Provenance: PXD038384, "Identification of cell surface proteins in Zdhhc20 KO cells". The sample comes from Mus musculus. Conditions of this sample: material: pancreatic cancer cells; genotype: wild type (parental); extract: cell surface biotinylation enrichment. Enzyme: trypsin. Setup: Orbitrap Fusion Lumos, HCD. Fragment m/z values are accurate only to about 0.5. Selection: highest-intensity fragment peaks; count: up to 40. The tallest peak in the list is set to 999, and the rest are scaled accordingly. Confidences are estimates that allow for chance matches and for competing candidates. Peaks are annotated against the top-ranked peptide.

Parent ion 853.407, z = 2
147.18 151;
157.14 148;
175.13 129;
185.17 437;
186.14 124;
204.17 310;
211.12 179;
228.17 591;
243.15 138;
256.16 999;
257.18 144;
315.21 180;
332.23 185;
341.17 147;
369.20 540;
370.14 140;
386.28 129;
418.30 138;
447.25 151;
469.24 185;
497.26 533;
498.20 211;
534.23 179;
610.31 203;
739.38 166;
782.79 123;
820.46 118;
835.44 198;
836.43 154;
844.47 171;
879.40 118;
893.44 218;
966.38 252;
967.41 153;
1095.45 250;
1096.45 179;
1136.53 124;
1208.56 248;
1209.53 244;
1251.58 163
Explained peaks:
mz,ion
147.18,y1+
418.30,y4+
893.44,y9+
447.25,y9++
1136.53,y11+
1251.58,y12+
228.17,b2+
211.12,b2-NH3+
844.47,p-H2O++
Best match: VQVQDNEGCSVEATVK
How sure: 0.90
PTMs: none
Formula: C69H116N20O28S
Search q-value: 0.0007
Stretches of unproven order: V1-Q2, V3-Q4, N6-E7, G8-E12, A13-V15